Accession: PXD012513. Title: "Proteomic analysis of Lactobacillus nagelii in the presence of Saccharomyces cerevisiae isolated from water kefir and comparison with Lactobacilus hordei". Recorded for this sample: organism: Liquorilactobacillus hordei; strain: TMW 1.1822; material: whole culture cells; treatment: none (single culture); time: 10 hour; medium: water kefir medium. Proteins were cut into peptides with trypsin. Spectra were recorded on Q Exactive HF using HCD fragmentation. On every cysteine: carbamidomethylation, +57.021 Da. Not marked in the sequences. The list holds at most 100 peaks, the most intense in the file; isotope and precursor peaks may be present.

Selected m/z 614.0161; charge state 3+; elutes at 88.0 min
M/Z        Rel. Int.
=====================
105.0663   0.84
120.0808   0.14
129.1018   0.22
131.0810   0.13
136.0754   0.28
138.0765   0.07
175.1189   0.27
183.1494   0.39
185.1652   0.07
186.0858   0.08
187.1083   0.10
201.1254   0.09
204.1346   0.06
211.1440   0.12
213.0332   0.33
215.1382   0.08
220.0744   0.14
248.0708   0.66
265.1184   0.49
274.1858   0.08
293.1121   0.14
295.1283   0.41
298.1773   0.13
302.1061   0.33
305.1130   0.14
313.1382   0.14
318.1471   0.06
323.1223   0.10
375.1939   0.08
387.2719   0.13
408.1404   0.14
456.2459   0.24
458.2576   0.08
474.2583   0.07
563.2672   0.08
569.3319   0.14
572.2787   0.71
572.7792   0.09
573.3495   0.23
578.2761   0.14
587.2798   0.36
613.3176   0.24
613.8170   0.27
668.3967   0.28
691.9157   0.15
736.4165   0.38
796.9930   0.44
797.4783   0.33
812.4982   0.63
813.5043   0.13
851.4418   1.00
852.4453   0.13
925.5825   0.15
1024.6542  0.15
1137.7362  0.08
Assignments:
mz,ion
131.0810,y2(2+)
375.1939,y3
474.2583,y4
812.4982,y7
925.5825,y8
1024.6542,y9
1137.7362,y10
691.9157,y13(2+)
796.9930,y15(2+)
248.0708,b2
129.1018,y1-18
220.0744,a2
298.1773,int. PLS
456.2459,int. PLSSA
569.3319,int. PLSSAI
813.5043,y7+i
Leading candidate: SCPLSSAIVLPLKVNNK
Match confidence: almost certain
Lower-ranked matches: none found
Error: -1.3 ppm
Explained intensity: 27%
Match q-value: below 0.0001
Source protein: histidine kinase (BSQ49_11680, A0A3Q8CL09)
Protein's organism: Liquorilactobacillus hordei
Neutral mass: 1839.026 Da
Order not shown by the fragments: S1-C2, P3-L4, S5-A7, P11-K13, N16-K17